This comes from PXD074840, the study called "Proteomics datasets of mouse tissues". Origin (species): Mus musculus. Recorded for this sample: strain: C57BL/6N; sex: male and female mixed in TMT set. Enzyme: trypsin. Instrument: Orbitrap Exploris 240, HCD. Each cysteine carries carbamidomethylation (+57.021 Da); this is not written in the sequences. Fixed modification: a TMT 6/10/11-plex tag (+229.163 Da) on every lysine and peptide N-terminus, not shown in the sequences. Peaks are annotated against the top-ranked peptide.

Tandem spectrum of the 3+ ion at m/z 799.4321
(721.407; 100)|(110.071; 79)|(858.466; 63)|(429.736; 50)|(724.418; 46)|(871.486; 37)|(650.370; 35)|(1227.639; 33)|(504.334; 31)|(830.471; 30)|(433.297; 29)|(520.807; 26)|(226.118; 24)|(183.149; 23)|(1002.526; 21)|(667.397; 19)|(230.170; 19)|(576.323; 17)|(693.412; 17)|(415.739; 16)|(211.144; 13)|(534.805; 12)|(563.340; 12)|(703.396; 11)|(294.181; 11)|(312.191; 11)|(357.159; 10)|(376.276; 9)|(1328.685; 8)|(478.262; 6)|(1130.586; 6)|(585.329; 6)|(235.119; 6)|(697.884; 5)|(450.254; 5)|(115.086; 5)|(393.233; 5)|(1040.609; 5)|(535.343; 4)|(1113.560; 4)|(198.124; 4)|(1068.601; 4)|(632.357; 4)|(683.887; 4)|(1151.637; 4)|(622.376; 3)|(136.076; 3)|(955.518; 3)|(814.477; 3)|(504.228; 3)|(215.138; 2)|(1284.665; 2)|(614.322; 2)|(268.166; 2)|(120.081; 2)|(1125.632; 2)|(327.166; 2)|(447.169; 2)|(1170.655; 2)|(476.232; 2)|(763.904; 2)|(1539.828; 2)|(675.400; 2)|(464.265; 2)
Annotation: y1 +K at 376.276, y2 +G at 433.297, y3 +A at 504.334, y4 +Y at 667.397, y5 +G at 724.418, y6 +F at 871.486, y7 +M at 1002.526, y8 +Q at 1130.586, y9 +P at 1227.639, y9^2 at 614.322, y10 +T at 1328.685, b1 +Y at 393.233, b2 +G at 450.254, b3 +L at 563.340, b4 +S at 650.370, b5 +A at 721.407, b6 +H at 858.466, b6^2 at 429.736, b7 +P at 955.518, b7^2 at 478.262, b8 +I at 1068.601, b8^2 at 534.805, b9^2 +T at 585.329, b11^2 +PQ at 697.884, y8-17 at 1113.560, b4-18 at 632.357, b5-18 at 703.396, b9-18 at 1151.637, b9-18^2 at 576.323, a3 at 535.343, a4 at 622.376, a5 at 693.412, a6 at 830.471, a8 at 1040.609, int PI-28 at 183.149, int PQ-28 at 198.124, int PI at 211.144, int IT at 215.138, int PQ at 226.118, int HP at 235.119, int PIT-18 at 294.181, int PIT at 312.191, int TPQ at 327.166, int PQM at 357.159, int PQMF at 504.228, imm H at 110.071, imm F at 120.081, imm Y at 136.076, whole tag at 230.170
Candidate peptides:
1. YGLSAHPITPQMFGYAGK 0.99
Modifications: only the fixed ones
Mass error: -0.8 ppm
Matched intensity: 92%
Species: Mus musculus